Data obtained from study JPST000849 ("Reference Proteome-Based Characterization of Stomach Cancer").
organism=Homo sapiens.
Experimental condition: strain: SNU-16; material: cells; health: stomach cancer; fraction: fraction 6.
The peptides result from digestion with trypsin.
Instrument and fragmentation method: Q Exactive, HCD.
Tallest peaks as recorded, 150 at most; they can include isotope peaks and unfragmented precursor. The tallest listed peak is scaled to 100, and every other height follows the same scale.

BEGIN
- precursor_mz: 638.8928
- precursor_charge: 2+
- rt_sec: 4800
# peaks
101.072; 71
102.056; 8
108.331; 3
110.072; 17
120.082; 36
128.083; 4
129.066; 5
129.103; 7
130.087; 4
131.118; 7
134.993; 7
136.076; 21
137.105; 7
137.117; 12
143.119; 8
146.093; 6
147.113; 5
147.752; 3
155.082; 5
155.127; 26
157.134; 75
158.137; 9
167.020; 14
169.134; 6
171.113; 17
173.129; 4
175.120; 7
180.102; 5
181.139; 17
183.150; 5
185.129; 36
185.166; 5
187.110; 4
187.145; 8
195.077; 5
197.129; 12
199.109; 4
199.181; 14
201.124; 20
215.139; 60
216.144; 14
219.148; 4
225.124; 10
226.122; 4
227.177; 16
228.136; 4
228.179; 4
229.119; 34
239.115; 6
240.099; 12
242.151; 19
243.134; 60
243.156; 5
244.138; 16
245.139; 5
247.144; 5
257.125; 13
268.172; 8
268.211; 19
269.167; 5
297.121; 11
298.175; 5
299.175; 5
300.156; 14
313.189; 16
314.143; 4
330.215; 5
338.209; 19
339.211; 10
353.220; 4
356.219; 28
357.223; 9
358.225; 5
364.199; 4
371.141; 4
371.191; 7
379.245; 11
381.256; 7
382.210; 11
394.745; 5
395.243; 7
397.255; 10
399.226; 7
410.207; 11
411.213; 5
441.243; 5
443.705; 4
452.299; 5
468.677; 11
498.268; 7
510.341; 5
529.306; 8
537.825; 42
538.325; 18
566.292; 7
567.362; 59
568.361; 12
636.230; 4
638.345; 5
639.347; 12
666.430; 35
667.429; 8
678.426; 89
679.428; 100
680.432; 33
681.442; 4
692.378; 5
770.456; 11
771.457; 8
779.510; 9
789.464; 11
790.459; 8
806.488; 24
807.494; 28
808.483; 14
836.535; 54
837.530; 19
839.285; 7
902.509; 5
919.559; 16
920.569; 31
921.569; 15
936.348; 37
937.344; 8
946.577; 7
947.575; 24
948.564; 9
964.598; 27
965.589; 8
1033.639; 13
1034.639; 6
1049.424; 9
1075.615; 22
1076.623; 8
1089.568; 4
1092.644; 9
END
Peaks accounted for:
* 155.127 = y1
* 268.211 = y2
* 397.255 = y3
* 510.341 = y4
* 567.362 = y5
* 666.430 = y6
* 779.510 = y7
* 836.535 = y8
* 964.598 = y9
* 1092.644 = y10
* 185.129 = b2
* 313.189 = b3
* 441.243 = b4
* 498.268 = b5
* 137.117 = y1-H2O
* 379.245 = y3-H2O
* 381.256 = y7-H2O++
* 946.577 = y9-H2O
* 947.575 = y9-NH3
* 1075.615 = y10-NH3
* 537.825 = y10-H2O++
* 157.134 = a2
* 300.156 = internal GLE
* 338.209 = internal LEL-H2O
* 356.219 = internal LEL
* 399.226 = internal VGLE
* 101.072 = imm. Q
* 102.056 = imm. E
* 158.137 = a2 iso1
* 339.211 = internal LEL-H2O iso1
* 357.223 = internal LEL iso1
* 538.325 = y10-H2O++ iso1
* 568.361 = y5 iso1
* 667.429 = y6 iso1
* 1076.623 = y10-NH3 iso1
Candidate: ALQQGLVGLELK[+8.0142]
Posterior probability: 99%
Close rivals: none found
Mods: a heavy SILAC label on K12; Formula: C51[13C]6H101N13[15N]2O17; Intensity explained: 37%; Cleavages seen: 10 of 11; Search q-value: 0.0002; Source protein: Epiplakin (EPPK1, P58107); Position in protein: 98-109; Species: Homo sapiens; Observed mass: 1275.771 Da; Residues the ladder does not order: A1-L2